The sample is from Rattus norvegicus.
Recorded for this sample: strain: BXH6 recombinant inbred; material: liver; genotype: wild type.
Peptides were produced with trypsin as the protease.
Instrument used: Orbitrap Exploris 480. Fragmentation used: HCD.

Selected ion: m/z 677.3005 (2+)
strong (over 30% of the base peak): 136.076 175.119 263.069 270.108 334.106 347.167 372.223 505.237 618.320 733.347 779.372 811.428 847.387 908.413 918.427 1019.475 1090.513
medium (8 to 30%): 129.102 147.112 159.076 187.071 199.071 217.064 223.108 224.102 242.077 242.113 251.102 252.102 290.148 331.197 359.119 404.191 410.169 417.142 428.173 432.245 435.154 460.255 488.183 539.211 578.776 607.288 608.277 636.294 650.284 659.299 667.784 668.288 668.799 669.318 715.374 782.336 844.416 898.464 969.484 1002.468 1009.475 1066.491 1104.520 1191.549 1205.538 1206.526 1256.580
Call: EGTGTETAM(ox)IGDR, confident, 99%
Mods: oxidation on M9
Chemical formula: C52H88N16O24S
Backbone bonds with an ion: 10 of 12
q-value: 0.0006
Residues the ladder does not order: E1-G2, T7-A8
What each peak is:
159.08  a2
175.12  y1
187.07  b2
270.11  b3-H2O
290.15  y2
347.17  y3
428.17  b5-H2O
460.26  y4
505.24  y9(2+)
607.29  y5
668.29  p-H2O(2+)
668.80  p-NH3(2+)
715.37  y7-CH4SO
779.37  y7
844.42  y8-CH4SO
908.41  y8
1009.48  y9
1066.49  y10
1206.53  y12-H2O
Probably co-isolated: M(ox)DATANDITNDR (2+, m/z 676.79): b2 263.07, b3 334.11, y3 404.19, b4 435.15, y5 618.32, y6 733.35, y7 847.39, y8 918.43, y9 1019.48, y10 1090.51, y11 1205.54